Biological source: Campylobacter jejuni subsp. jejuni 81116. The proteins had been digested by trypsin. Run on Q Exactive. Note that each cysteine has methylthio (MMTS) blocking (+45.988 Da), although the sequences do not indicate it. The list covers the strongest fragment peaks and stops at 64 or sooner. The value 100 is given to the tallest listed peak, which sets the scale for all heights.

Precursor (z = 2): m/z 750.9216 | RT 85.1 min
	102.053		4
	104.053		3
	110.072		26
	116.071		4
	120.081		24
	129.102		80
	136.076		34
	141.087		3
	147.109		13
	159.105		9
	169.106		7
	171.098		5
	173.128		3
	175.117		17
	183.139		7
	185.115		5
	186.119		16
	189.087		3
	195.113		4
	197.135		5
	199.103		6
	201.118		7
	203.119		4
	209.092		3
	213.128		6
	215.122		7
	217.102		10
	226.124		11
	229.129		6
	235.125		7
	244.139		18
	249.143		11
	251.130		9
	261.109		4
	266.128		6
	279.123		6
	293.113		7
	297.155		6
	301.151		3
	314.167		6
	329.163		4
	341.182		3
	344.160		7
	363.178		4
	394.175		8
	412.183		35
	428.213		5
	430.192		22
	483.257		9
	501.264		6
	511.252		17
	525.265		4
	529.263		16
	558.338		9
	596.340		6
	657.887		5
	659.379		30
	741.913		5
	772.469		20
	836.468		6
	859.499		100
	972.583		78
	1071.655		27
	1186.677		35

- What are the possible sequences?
  EGKDVISITGNVLR
Confidence: 99%

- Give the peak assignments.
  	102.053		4 ?
	104.053		3 ?
	110.072		26 ?
	116.071		4 ?
	120.081		24 ?
	129.102		80 ?
	136.076		34 ?
	141.087		3 ?
	147.109		13 ?
	159.105		9 ?
	169.106		7 ?
	171.098		5 ?
	173.128		3 ?
	175.117		17 y1
	183.139		7 ?
	185.115		5 ?
	186.119		16 ?
	189.087		3 ?
	195.113		4 ?
	197.135		5 ?
	199.103		6 ?
	201.118		7 ?
	203.119		4 ?
	209.092		3 ?
	213.128		6 ?
	215.122		7 ?
	217.102		10 ?
	226.124		11 ?
	229.129		6 ?
	235.125		7 ?
	244.139		18 ?
	249.143		11 ?
	251.130		9 ?
	261.109		4 ?
	266.128		6 ?
	279.123		6 ?
	293.113		7 ?
	297.155		6 b3-H2O
	301.151		3 internal GKD
	314.167		6 ?
	329.163		4 ?
	341.182		3 ?
	344.160		7 ?
	363.178		4 ?
	394.175		8 ?
	412.183		35 b4-H2O
	428.213		5 ?
	430.192		22 b4
	483.257		9 ?
	501.264		6 a5
	511.252		17 b5-H2O
	525.265		4 ?
	529.263		16 b5
	558.338		9 y5
	596.340		6 ?
	657.887		5 y12++
	659.379		30 y6
	741.913		5 precursor-H2O++
	772.469		20 y7
	836.468		6 ?
	859.499		100 y8
	972.583		78 y9
	1071.655		27 y10
	1186.677		35 y11

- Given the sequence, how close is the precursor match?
  The theoretical value, m/z 750.9227, yields a relative error of -1.4 ppm.

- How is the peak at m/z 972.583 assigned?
  The ion y9 gives the peak at m/z 972.583; it corresponds to the last 9 residues (ISITGNVLR), charge 1+.

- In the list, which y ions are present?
  y1, y5, y6, y7, y8, y9, y10, y11 and y12.

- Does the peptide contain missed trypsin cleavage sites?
  Cleavage did not occur after K3; the total is 1.